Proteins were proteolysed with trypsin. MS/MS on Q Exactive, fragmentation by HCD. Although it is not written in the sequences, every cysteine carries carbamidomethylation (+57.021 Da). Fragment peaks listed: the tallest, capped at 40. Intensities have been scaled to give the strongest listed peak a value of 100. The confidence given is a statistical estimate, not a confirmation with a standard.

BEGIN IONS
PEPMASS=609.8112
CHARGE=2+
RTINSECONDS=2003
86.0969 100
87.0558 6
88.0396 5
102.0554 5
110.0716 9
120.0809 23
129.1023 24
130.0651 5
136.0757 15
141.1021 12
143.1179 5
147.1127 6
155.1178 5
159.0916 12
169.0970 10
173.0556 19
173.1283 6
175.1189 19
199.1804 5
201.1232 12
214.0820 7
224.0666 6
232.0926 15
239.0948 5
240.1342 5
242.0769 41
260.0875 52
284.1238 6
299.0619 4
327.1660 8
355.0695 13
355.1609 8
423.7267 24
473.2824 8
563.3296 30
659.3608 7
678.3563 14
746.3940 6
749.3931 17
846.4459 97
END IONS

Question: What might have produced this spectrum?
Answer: DGSLPADGAFIR - very strong, 99%

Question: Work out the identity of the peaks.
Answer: y1 at 175.1189, y5 at 563.3296, y6 at 678.3563, y7 at 749.3931, y8 at 846.4459, y8^2 at 423.7267, b2 at 173.0556, b3 at 260.0875, b3-18 at 242.0769, b4-18 at 355.1609, a1 at 88.0396, a3 at 232.0926, internal-PA-28 at 141.1021, internal-PA at 169.0970, internal-SL-28 at 173.1283, internal-SL at 201.1232, internal-PAD at 284.1238, Imm-L/I at 86.0969, Imm-F at 120.0809

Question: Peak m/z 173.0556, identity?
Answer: The peak at m/z 173.0556 is the ion b2, which here means the first 2 residues (DG), charge 1+.

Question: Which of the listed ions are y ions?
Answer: y1, y5, y6, y7 and y8.

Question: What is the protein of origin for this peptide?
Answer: Phosphoglucomutase (pgcA_2, C7G8F2), residues 345 to 356.